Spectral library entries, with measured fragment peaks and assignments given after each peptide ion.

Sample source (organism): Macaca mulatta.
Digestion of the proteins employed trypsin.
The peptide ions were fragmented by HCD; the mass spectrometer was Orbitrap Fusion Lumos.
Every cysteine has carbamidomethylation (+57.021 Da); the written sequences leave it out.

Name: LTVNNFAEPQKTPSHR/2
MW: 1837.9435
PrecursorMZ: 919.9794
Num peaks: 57
148.6778 31
168.0651 57
175.1184 108 y1
178.2009 119
178.2207 290
197.1288 38 b2-H2O
204.0868 77
207.1132 51
214.1194 61 internal-VN
215.1387 88 b2
229.0924 49 internal-NN
235.1073 104
271.1773 42
290.0878 44
296.1978 43 b3-H2O
311.2885 41
354.2098 59
391.2021 46
496.2632 358 y4
597.3114 205 y5
644.3438 43
672.3301 45 b6-NH3
689.3409 40
690.3667 43
725.4047 111 y6
754.8591 54 y13-NH3²⁺
763.3783 77 y13²⁺
763.8763 118 y13²⁺ iso1
812.9174 53 y14²⁺
813.4181 61 y14²⁺ iso1
815.8308 43
834.9095 47
868.4535 122
906.4817 132
910.9739 84 p-H2O²⁺
911.4638 151 p-NH3²⁺
914.4794 69
914.8152 313
943.5754 93
950.5158 999 y8
1044.8833 59
1079.5594 217 y9
1080.5494 69
1103.6060 74
1150.5948 361 y10
1232.6334 53
1233.6493 53
1291.6052 76
1292.5811 49
1297.6644 172 y11
1343.6971 83 b12
1361.6687 60
1404.6925 66
1411.7180 133 y12
1412.6875 70
1525.7581 83 y13
1638.8329 70
Match probability: 99%